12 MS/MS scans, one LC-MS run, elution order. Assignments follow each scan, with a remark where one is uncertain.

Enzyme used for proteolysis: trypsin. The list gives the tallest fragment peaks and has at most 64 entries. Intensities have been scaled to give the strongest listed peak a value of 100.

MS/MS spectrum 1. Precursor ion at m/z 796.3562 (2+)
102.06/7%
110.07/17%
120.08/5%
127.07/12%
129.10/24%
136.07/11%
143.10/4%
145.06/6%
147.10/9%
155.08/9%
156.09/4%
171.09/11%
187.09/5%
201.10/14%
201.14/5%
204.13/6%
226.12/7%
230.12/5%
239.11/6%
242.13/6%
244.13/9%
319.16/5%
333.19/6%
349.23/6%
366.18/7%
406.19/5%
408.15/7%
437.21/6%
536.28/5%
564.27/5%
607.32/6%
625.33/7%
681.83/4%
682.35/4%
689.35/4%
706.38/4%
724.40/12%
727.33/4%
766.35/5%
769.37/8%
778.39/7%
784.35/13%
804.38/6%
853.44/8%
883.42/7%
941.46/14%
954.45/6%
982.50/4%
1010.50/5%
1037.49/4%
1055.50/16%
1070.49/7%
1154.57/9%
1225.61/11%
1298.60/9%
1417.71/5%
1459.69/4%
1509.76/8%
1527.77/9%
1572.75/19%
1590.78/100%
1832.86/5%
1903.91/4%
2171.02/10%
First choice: YEDLEHDQLDGTR at M+1 (confidence 0.90)
Neutral mass: 1590.698 Da (M+1 peak)
Matched peaks: 102.06 = imm(E) | 110.07 = imm(H) | 136.07 = imm(Y) | 333.19 = y3 | 689.35 = y6 | 804.38 = y7 | 941.46 = y8 | 1070.49 = y9 | 1298.60 = y11

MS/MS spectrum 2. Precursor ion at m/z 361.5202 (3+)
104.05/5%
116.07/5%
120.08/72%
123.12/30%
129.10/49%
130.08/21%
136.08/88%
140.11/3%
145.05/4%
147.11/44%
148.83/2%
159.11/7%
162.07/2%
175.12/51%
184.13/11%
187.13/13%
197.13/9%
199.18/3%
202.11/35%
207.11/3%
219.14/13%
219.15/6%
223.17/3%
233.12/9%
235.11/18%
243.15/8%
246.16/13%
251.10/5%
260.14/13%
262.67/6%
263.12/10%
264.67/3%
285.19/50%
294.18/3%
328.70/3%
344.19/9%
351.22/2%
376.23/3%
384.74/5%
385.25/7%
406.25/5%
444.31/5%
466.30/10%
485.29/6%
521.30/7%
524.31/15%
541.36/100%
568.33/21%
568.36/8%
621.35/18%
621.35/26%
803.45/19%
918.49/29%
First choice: YDFDPLRR at M+1 (confidence 0.95)
Neutral mass: 1081.539 Da (M+1 peak)
Matched peaks: 120.08 = imm(F) | 136.08 = imm(Y) | 175.12 = y1 | 251.10 = a2 | 262.67 = y4-17^2 | 328.70 = y5^2 | 541.36 = y4 | 803.45 = y6 | 918.49 = y7

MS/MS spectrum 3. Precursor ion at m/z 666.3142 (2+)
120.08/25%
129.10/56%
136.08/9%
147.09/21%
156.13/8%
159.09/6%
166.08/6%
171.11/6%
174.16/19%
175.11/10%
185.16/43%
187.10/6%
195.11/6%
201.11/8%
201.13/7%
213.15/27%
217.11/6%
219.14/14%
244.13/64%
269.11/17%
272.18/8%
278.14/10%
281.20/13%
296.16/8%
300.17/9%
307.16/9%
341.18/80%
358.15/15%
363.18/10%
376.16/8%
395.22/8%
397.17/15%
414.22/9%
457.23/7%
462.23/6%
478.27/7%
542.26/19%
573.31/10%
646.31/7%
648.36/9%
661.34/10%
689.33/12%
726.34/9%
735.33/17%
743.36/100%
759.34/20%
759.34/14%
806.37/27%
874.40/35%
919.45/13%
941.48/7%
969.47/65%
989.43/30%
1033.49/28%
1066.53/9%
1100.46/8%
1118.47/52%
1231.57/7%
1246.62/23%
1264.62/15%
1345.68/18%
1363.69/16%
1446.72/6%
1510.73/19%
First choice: VLEDMPNWNGR at M+1 (confidence 0.99)
Neutral mass: 1330.614 Da (M+1 peak)
Matched peaks: 159.09 = imm(W) | 185.16 = a2 | 358.15 = WNG internal | 457.23 = b4 | 646.31 = y5 | 726.34 = y6-17 | 743.36 = y6 | 874.40 = y7 | 989.43 = y8 | 1100.46 = y9-18 | 1118.47 = y9

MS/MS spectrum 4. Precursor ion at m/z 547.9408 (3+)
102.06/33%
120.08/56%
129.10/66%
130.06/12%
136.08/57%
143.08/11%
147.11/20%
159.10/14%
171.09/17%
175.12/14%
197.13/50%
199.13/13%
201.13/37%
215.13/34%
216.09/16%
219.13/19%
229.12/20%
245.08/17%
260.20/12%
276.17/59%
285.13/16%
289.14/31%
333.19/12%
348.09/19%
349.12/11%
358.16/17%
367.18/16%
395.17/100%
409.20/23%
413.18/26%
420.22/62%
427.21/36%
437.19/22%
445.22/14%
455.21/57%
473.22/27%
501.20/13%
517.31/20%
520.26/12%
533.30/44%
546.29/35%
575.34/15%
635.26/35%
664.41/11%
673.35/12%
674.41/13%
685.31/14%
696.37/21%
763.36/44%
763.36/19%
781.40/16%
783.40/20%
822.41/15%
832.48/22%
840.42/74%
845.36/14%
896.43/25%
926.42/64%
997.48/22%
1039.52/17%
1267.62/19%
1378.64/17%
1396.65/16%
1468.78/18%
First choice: ELEDLLYKEDDTR at M+3 (confidence 0.90)
Neutral mass: 1640.801 Da (M+3 peak)
Matched peaks: 102.06 = a1 | 136.08 = imm(Y) | 175.12 = y1 | 276.17 = y2 | 358.16 = LED internal | 520.26 = y8^2 | 635.26 = y5 | 763.36 = y6 | 926.42 = y7 | 1039.52 = y8 | 1267.62 = y10 | 1378.64 = y11-18 | 1396.65 = y11

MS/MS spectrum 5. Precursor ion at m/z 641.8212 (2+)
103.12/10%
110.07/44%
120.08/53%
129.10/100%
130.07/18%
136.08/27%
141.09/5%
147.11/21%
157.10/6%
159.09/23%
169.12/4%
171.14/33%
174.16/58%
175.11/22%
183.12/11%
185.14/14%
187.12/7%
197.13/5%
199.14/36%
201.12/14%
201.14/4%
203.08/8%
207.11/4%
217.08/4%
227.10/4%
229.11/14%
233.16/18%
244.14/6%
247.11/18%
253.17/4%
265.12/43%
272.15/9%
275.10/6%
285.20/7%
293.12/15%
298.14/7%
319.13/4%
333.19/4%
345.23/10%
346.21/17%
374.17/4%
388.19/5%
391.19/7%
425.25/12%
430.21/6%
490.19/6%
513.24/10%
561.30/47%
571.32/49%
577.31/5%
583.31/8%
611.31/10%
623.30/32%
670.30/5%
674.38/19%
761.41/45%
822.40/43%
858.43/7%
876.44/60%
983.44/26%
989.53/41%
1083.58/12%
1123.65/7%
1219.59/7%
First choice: EYLDSLGLTDR at M+1 (confidence 0.99)
Neutral mass: 1281.628 Da (M+1 peak)
Matched peaks: 136.08 = imm(Y) | 265.12 = a2 | 272.15 = y5-18^2 | 275.10 = b2-18 | 293.12 = b2 | 374.17 = y3-17 | 388.19 = b3-18 | 391.19 = y3 | 430.21 = y8-17^2 | 561.30 = y5 | 674.38 = y6 | 761.41 = y7 | 858.43 = y8-18 | 876.44 = y8 | 989.53 = y9

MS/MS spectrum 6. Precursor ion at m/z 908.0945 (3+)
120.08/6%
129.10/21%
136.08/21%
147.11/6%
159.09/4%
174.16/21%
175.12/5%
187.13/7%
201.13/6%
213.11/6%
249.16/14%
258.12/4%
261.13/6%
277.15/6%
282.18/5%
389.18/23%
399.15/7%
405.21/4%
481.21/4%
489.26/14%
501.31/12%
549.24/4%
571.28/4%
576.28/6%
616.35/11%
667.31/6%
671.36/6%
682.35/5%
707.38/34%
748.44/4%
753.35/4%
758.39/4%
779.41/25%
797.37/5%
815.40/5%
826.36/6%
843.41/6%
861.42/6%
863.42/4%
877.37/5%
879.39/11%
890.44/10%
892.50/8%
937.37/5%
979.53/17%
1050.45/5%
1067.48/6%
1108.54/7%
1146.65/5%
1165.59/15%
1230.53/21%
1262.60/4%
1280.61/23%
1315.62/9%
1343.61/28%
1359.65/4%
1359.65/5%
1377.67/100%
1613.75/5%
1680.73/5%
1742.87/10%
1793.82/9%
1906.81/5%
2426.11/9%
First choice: YLQEELSHDDLPN[+0.9840]GESLYDVVQR at M+2 (confidence 0.90)
Neutral mass: 2721.262 Da (M+2 peak)
Matched peaks: 136.08 = imm(Y) | 175.12 = y1 | 249.16 = a2 | 399.15 = PN[+0.9840]GE internal | 405.21 = b3 | 481.21 = HDDL internal | 501.31 = y4 | 616.35 = y5 | 779.41 = y6 | 863.42 = b7 | 892.50 = y7 | 979.53 = y8 | 1165.59 = y10 | 1230.53 = b10 | 1262.60 = y11-18 | 1280.61 = y11 | 1315.62 = a11 | 1343.61 = b11 | 1359.65 = y12-18 | 1377.67 = y12 | 2426.11 = y21-18

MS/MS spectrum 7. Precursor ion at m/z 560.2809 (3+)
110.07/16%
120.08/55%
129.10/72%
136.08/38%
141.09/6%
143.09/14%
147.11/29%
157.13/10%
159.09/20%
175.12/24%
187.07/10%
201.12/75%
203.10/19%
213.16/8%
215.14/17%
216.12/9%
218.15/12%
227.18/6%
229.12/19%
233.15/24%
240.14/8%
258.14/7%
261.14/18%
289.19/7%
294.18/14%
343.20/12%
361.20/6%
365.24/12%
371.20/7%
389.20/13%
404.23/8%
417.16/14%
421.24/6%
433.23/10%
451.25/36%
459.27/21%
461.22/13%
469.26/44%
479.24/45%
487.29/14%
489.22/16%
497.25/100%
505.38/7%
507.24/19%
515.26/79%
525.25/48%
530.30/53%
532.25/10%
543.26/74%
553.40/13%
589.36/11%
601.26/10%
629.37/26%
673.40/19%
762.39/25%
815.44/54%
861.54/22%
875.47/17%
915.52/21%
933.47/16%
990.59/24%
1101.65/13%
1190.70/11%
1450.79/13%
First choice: LADWDYVGEVANAVR at M+1 (confidence 0.90)
Neutral mass: 1677.821 Da (M+1 peak)
Matched peaks: 136.08 = imm(Y) | 157.13 = a2 | 175.12 = y1 | 459.27 = y4 | 530.30 = y5 | 601.26 = b5 | 629.37 = y6 | 815.44 = y8

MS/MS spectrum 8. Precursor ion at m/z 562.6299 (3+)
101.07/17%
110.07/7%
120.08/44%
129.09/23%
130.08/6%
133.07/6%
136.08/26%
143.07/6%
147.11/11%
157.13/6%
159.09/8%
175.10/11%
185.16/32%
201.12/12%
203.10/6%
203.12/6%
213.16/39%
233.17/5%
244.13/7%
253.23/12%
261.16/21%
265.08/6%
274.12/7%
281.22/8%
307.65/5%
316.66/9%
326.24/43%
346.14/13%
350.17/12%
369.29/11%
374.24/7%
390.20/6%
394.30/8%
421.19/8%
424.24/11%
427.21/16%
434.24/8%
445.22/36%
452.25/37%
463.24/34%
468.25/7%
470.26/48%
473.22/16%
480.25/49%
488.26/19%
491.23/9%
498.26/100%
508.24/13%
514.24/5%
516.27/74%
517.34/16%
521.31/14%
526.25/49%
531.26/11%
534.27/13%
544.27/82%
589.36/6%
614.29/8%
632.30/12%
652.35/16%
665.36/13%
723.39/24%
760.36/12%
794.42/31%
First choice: QVYSATQLAAMFINK at M+1 (confidence 0.99)
Neutral mass: 1684.868 Da (M+1 peak)
Matched peaks: 101.07 = a1 | 120.08 = imm(F) | 136.08 = imm(Y) | 147.11 = y1 | 244.13 = y2-17 | 261.16 = y2 | 274.12 = AAM internal | 350.17 = VYS internal | 374.24 = y3 | 421.19 = AAMF internal | 463.24 = AMFI internal | 521.31 = y4 | 531.26 = b5-18 | 632.30 = b6-18 | 652.35 = y5 | 723.39 = y6 | 760.36 = b7-18 | 794.42 = y7

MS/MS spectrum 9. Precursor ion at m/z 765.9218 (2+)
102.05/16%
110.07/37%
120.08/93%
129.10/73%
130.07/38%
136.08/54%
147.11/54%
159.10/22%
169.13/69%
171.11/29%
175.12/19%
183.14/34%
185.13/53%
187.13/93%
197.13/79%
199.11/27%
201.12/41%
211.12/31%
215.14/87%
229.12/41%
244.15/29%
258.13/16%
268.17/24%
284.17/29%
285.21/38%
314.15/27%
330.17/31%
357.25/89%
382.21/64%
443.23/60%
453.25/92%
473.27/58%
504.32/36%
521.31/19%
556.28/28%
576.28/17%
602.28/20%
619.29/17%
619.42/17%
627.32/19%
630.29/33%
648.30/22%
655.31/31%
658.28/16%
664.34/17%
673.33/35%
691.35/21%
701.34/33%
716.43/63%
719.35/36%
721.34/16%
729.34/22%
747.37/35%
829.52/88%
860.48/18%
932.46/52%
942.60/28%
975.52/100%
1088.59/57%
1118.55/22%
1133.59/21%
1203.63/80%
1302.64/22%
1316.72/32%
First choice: LTLDIN[+0.9840]NELFPIK (confidence 0.90); or LTLDINN[+0.9840]ELFPIK (confidence 0.10)
Neutral mass: 1529.829 Da
Matched peaks for the first candidate: 120.08 = imm(F) | 147.11 = y1 | 197.13 = b2-18 | 215.14 = b2 | 330.17 = TLD internal | 357.25 = y3 | 504.32 = y4 | 860.48 = y7 | 975.52 = y8 | 1088.59 = y9 | 1203.63 = y10 | 1316.72 = y11

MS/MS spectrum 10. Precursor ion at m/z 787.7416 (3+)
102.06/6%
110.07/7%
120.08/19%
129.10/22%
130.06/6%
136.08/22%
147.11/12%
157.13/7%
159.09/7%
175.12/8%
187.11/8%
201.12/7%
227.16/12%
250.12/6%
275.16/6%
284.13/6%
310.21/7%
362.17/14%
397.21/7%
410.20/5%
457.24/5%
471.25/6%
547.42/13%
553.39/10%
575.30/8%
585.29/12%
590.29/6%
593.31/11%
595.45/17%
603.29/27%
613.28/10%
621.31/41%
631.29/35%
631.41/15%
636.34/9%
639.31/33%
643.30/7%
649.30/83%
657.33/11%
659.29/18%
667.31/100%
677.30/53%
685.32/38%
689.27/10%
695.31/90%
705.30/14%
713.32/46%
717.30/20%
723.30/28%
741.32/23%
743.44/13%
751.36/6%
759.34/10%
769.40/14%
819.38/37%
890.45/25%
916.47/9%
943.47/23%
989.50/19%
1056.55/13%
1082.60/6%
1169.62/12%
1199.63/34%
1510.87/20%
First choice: NYVGENGLSLIPLVAPSTTEER at M+2 (confidence 0.40); or NYVGEN[+0.9840]GLSLIPLVAPSTTEER at M+1 (confidence 0.15); or anything else (confidence 0.45)
Neutral mass: 2360.203 Da (M+2 peak)
Matched peaks for the first candidate: 102.06 = imm(E) | 136.08 = imm(Y) | 175.12 = y1 | 250.12 = a2 | 410.20 = y7^2 | 649.30 = a6 | 659.29 = b6-18 | 677.30 = b6 | 705.30 = y6-17 | 717.30 = b7-17 | 819.38 = y7 | 989.50 = y9 | 1199.63 = y11

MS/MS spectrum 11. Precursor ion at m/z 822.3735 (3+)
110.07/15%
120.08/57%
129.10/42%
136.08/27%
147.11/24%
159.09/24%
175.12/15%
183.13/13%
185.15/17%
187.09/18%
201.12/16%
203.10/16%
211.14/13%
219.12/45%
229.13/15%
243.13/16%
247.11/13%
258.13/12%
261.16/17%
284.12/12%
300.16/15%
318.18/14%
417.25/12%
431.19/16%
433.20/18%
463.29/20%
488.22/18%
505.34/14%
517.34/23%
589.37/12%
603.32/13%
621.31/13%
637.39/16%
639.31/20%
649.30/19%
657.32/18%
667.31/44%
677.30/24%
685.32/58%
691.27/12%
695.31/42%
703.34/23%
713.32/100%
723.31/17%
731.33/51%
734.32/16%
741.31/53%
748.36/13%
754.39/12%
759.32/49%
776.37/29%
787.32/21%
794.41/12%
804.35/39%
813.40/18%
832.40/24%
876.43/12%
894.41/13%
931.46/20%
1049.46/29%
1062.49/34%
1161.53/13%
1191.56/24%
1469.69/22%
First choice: M[+15.9949]VPFDQPENSLEMVNDWVNGK (confidence 0.85); or anything else (confidence 0.15)
Neutral mass: 2464.099 Da | Cleavage: one end was not made by the enzyme
Matched peaks: 120.08 = imm(F) | 129.10 = y1-18 | 219.12 = a2 | 247.11 = b2 | 318.18 = y3 | 417.25 = y4 | 603.32 = y5 | 734.32 = b6 | 832.40 = y7 | 931.46 = y8 | 1062.49 = y9 | 1191.56 = y10

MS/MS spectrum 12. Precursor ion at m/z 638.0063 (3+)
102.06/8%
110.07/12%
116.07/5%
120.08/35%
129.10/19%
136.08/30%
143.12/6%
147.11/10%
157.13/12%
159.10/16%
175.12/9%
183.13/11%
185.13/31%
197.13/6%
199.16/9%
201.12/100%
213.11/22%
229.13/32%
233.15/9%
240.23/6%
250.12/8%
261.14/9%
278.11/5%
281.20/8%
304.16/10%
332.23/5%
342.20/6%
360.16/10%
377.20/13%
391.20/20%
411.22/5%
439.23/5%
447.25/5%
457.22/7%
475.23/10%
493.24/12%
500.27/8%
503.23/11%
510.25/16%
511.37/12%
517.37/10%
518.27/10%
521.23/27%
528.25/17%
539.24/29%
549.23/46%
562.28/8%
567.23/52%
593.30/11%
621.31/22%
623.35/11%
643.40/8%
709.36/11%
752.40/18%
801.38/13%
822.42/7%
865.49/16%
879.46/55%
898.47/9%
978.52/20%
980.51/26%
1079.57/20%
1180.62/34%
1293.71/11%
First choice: DILNYLTTVGLFDDGKK (confidence 0.99)
Neutral mass: 1910.997 Da | Cleavage: one end was not made by the enzyme
Matched peaks: 120.08 = imm(F) | 129.10 = y1-18 | 136.08 = imm(Y) | 147.11 = y1 | 201.12 = a2 | 332.23 = y3 | 342.20 = b3 | 391.20 = LNY internal | 447.25 = y4 | 562.28 = y5 | 709.36 = y6 | 822.42 = y7 | 879.46 = y8 | 978.52 = y9 | 1079.57 = y10 | 1180.62 = y11 | 1293.71 = y12